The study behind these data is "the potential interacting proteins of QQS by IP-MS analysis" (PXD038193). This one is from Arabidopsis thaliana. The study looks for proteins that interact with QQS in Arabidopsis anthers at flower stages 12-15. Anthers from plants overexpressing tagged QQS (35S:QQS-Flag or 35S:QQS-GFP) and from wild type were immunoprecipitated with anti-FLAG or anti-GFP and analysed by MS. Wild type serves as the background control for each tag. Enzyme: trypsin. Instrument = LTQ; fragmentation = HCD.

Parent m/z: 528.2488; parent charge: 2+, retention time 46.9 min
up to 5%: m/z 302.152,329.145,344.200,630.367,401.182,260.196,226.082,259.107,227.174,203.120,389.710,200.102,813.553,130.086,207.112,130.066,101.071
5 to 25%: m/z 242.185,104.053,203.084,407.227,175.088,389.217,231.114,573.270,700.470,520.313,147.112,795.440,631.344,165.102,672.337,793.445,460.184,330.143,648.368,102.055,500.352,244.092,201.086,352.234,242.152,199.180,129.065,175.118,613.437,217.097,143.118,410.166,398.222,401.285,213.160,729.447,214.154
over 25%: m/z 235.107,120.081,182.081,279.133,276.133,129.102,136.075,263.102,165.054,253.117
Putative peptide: AGAEMLVMAY
Estimated confidence: 99%
Modifications: none | Elemental formula: C46H74N10O14S2 | Calculated monoisotopic mass: 1054.4827 Da | Share of listed intensity explained: 35% | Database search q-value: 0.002
Fragment ions: 101.071 (a2) | 102.055 (imm. E) | 104.053 (imm. M) | 129.065 (b2) | 136.075 (imm. Y) | 182.081 (y1) | 200.102 (b3) | 235.107 (y2-H2O) | 253.117 (y2) | 302.152 (internal VMA) | 329.145 (b4) | 344.200 (internal MLV) | 460.184 (b5) | 573.270 (b6) | 672.337 (b7)